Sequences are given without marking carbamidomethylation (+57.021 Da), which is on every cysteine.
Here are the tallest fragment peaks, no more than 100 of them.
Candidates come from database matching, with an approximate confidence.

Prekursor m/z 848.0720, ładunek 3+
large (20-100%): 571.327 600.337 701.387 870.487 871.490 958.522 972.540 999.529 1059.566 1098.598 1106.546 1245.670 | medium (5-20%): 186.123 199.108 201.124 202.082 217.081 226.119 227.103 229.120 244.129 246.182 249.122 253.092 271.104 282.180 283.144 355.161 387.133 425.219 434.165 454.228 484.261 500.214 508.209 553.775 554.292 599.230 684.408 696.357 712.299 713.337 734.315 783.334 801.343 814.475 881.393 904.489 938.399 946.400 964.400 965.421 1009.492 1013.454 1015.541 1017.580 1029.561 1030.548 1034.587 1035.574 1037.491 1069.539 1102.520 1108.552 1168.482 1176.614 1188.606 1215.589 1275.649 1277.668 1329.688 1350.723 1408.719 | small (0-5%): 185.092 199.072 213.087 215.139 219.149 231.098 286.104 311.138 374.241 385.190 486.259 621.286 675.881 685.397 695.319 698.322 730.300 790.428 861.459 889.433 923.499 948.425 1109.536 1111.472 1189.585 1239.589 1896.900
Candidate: ETPECLAYFGVSESTGLTPEQVK (firm)
PTMs: only the fixed ones; Calculated mass: 2541.1945 Da; Mass error: -0.1 ppm; Explained intensity: 36%; Bond coverage: 16 of 22; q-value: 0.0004; Protein match: Calcium-transporting ATPase (atp2a1, Q642Z0); Position in protein: 8-30; Protein's organism: Danio rerio; Residues the ladder does not order: E1-T2, P3-L6, P19-E20, V22-K23
Peak identities: 213.087 -> b2-H2O; 226.119 -> GVS-H2O internal; 231.098 -> b2; 244.129 -> GVS internal; 246.182 -> y2; 355.161 -> PEQ internal; 374.241 -> y3; 387.133 -> PEC internal; 454.228 -> PEQV internal; 486.259 -> y4-NH3; 500.214 -> PECL internal; 600.337 -> y5; 701.387 -> y6; 712.299 -> b6-H2O; 730.300 -> b6; 734.315 -> PECLAY internal; 783.334 -> b7-H2O; 801.343 -> b7; 814.475 -> y7; 871.490 -> y8; 946.400 -> b8-H2O; 964.400 -> b8; 972.540 -> y9; 1059.566 -> y10; 1111.472 -> b9; 1168.482 -> b10; 1188.606 -> y11; 1275.649 -> y12

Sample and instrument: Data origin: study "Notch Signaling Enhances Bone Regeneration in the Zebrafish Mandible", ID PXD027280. The sample is from Danio rerio. The sample: material: regenerating mandible tissue. Digestion: trypsin. Instrument: Q Exactive HF. Fragments with a clear isotope pattern were recalculated as singly charged ions.